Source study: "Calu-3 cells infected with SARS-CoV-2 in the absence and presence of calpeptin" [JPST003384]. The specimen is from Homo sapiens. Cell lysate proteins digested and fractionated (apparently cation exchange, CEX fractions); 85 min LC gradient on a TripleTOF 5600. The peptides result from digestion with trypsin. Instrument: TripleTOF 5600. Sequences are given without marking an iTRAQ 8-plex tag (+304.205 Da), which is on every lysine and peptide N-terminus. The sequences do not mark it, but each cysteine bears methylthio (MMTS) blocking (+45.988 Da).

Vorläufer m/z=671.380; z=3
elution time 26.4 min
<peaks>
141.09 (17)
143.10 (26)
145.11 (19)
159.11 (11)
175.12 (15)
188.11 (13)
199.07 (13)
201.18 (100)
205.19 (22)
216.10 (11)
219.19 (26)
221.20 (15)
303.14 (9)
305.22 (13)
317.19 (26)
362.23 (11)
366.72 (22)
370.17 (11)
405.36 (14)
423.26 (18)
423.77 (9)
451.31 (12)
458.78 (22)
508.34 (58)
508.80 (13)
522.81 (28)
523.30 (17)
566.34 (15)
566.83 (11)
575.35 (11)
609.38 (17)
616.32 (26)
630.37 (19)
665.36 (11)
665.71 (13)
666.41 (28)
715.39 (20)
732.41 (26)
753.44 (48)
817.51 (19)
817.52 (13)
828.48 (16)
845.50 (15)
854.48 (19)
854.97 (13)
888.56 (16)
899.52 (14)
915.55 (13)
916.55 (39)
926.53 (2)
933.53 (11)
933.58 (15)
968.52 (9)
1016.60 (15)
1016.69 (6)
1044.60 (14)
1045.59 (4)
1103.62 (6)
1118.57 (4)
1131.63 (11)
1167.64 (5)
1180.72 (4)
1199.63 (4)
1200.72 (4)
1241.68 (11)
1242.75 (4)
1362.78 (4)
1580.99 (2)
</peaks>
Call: GRDVIAQSQSGTGK
Chance of being right: 99%
Mods: only the fixed ones | Calculated mass: 2011.1272 Da | Bonds covered: 12 of 13 | Taxon: Homo sapiens
Labelled peaks: 508.34 -> y_2, 753.44 -> y_5, 916.55 -> b_6, 522.81 -> b_7^2, 666.41 -> y_4, 616.32 -> b_3-NH3, 317.19 -> b_3^2, 366.72 -> b_4^2, 458.78 -> b_6^2, 715.39 -> b_4-NH3, 817.51 -> a_5, 423.26 -> b_5^2, 609.38 -> y_3, 828.48 -> b_5-NH3, 845.50 -> b_5, 899.52 -> b_6-NH3, 1044.60 -> b_7, 665.71 -> p-NH3^3, 451.31 -> y_1, 216.10 -> GTG internal, 362.23 -> b_1, 665.36 -> b_10-NH3^2, 1131.63 -> b_8, 1241.68 -> b_9-H2O, 968.52 -> y_7, 1167.64 -> y_9, 1362.78 -> y_11-NH3